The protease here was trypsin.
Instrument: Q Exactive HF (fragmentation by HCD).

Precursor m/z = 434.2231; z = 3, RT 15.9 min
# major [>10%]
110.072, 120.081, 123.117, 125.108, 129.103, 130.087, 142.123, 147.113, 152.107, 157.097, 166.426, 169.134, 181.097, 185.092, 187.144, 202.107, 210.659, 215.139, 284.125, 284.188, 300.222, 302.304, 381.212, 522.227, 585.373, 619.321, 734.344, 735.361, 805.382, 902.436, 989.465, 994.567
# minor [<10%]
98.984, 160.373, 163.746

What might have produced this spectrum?
- LTPSPADHTSFK - confident, 99%

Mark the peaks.
110.072 = Imm-H, 120.081 = Imm-F, 129.103 = y(1)-H2O, 130.087 = y(1)-NH3, 147.113 = y(1), 187.144 = a(2), 215.139 = b(2), 284.125 = int(PAD), 381.212 = y(3), 522.227 = int(PADHT), 619.321 = y(5), 734.344 = y(6), 805.382 = y(7), 902.436 = y(8), 989.465 = y(9)

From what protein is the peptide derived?
Piwi-domain-containing protein (G6F51_001133, A0A9P6YMN0, Rhizopus oryzae), residues 272 to 283; it is shared, with other genes numbering 1.

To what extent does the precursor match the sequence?
The m/z should be 434.2226 in theory, so the error is +1.2 ppm.